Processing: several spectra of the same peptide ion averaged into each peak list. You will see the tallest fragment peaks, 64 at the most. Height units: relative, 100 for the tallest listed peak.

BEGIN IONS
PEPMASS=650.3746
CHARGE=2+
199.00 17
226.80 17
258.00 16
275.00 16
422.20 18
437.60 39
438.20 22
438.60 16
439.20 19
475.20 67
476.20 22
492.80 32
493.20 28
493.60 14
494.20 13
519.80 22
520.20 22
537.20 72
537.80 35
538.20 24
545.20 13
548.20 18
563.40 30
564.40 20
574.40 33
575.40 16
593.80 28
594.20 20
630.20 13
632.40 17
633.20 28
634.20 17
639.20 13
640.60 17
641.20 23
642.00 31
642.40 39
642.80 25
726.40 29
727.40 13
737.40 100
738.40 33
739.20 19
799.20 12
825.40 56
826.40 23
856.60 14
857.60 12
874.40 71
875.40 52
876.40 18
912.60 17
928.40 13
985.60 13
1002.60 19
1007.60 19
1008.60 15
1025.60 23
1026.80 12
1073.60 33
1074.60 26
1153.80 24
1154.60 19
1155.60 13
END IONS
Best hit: LLAQHYVSLQK
ID confidence: almost certain
Alternatives: none in contention
Explained intensity: 47%
Bond coverage: 9 of 10
Ions assigned:
  437.60 y7 2+
  475.20 y4
  476.20 y4 iso1
  537.20 y9 2+
  563.40 b5
  574.40 y5
  575.40 y5 iso1
  593.80 y10 2+
  726.40 b6
  727.40 b6 iso1
  737.40 y6
  738.40 y6 iso1
  825.40 b7
  826.40 b7 iso1
  874.40 y7
  912.60 b8
  1002.60 y8
  1007.60 b9-H2O
  1025.60 b9
  1073.60 y9
  1074.60 y9 iso1

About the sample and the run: The origin of the sample is Danio rerio. The method of fragmentation was CID. Fragment tolerance: 0.5 m/z.